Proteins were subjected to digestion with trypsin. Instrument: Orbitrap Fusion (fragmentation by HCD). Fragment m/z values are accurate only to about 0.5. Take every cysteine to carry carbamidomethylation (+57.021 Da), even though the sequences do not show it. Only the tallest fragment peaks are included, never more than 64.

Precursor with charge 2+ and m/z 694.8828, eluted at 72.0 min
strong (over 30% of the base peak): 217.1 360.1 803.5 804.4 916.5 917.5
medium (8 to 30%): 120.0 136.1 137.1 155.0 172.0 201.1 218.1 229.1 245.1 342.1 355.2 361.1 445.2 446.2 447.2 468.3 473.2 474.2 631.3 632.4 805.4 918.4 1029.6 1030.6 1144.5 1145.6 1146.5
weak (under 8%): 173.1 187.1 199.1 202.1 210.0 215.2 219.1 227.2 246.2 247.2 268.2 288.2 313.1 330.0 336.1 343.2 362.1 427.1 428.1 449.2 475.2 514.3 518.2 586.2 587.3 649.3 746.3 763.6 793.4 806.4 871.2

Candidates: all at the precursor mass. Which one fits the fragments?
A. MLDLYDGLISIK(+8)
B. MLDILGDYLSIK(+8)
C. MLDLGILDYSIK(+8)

MLDILGDYLSIK(+8), candidate B.

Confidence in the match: 0.99
Identified fragments: 136.1 = immonium Y, 155.0 = y1, 217.1 = a2, 227.2 = b2-H2O, 245.1 = b2, 268.2 = y2, 342.1 = b3-H2O, 355.2 = y3, 360.1 = b3, 361.1 = b3 M+1, 445.2 = a4, 468.3 = y4, 473.2 = b4, 586.2 = b5, 631.3 = y5, 632.4 = y5 M+1, 746.3 = y6, 803.5 = y7, 804.4 = y7 M+1, 916.5 = y8, 917.5 = y8 M+1, 1029.6 = y9, 1030.6 = y9 M+1, 1144.5 = y10